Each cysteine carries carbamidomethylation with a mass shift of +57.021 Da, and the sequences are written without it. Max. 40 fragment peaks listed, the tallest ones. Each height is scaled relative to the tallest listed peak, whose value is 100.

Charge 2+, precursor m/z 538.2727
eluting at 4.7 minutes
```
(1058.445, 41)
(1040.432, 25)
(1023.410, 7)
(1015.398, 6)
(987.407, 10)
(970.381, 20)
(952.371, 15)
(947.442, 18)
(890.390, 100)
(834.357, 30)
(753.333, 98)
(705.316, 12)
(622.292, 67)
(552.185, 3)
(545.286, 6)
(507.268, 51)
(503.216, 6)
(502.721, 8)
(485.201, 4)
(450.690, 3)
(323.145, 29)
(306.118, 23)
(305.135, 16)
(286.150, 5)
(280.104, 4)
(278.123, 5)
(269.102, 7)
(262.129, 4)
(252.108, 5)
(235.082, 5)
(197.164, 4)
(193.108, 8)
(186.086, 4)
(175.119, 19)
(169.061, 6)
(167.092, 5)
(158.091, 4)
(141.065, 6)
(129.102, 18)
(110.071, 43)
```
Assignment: KIECPICR
How sure: 90%
Modified residues: only the fixed ones; Elemental formula: C44H78N14O13S2; Monoisotopic mass: 1074.5314 Da; Precursor error: -0.5 ppm; Neutral mass: 1074.531 Da
Peak assignments:
```
(1058.445, 41) (?)
(1040.432, 25) (?)
(1023.410, 7) (?)
(1015.398, 6) (?)
(987.407, 10) (?)
(970.381, 20) (?)
(952.371, 15) (?)
(947.442, 18) (y7)
(890.390, 100) (?)
(834.357, 30) (y6)
(753.333, 98) (?)
(705.316, 12) (y5)
(622.292, 67) (?)
(552.185, 3) (?)
(545.286, 6) (y4)
(507.268, 51) (?)
(503.216, 6) (?)
(502.721, 8) (?)
(485.201, 4) (?)
(450.690, 3) (?)
(323.145, 29) (?)
(306.118, 23) (?)
(305.135, 16) (?)
(286.150, 5) (?)
(280.104, 4) (?)
(278.123, 5) (?)
(269.102, 7) (?)
(262.129, 4) (?)
(252.108, 5) (?)
(235.082, 5) (?)
(197.164, 4) (?)
(193.108, 8) (?)
(186.086, 4) (?)
(175.119, 19) (y1)
(169.061, 6) (?)
(167.092, 5) (?)
(158.091, 4) (y1-NH3)
(141.065, 6) (?)
(129.102, 18) (?)
(110.071, 43) (?)
```

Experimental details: Peptides were generated by digestion with trypsin. Spectrometer: Orbitrap Fusion Lumos.